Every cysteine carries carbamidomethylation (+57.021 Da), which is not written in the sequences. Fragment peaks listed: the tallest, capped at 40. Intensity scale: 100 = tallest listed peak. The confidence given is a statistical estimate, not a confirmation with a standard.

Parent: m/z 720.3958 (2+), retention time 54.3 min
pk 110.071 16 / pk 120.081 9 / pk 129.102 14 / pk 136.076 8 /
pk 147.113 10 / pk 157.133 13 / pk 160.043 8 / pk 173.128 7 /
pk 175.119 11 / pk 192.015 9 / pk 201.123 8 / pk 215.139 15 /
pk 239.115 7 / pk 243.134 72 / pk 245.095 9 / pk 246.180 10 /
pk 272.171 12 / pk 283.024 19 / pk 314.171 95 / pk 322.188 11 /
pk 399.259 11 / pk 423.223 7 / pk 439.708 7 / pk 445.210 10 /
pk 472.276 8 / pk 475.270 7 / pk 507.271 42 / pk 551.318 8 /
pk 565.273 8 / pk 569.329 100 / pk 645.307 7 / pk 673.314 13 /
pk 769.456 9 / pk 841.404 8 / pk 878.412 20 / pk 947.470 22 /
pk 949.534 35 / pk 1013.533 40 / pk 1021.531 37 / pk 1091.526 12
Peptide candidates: {"LEAIPM(+15.99)SIPPEVK": 0.75, "LEAIP(+15.99)MSIPPEVK": 0.20}
The doubt is over which residue is modified.
Organism: Homo sapiens
Peak identities under the best match:
m/z 569.33: y5
m/z 314.17: b3
m/z 243.13: b2
m/z 507.27: y9 2+
m/z 1013.53: y9
m/z 949.53: y9-CH4SO
m/z 215.14: a2
m/z 129.10: y1-H2O
m/z 147.11: y1
m/z 246.18: y2
m/z 445.21: IPM(+15.99)S internal
m/z 245.10: PM(+15.99) internal
m/z 472.28: y4
m/z 201.12: SI internal
m/z 551.32: y5-H2O
m/z 423.22: PPEV internal
m/z 173.13: SI-CO internal
m/z 475.27: y9-CH4SO 2+

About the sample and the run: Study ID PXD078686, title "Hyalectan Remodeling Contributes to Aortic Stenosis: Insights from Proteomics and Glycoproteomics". Sample species: Homo sapiens. Sample conditions: material: aortic valve leaflet; extract: 4 M guanidine hydrochloride extract (core matrisome), deglycosylated. Enzymatic digestion was performed using trypsin. Acquisition details: instrument Q Exactive HF, fragmentation HCD.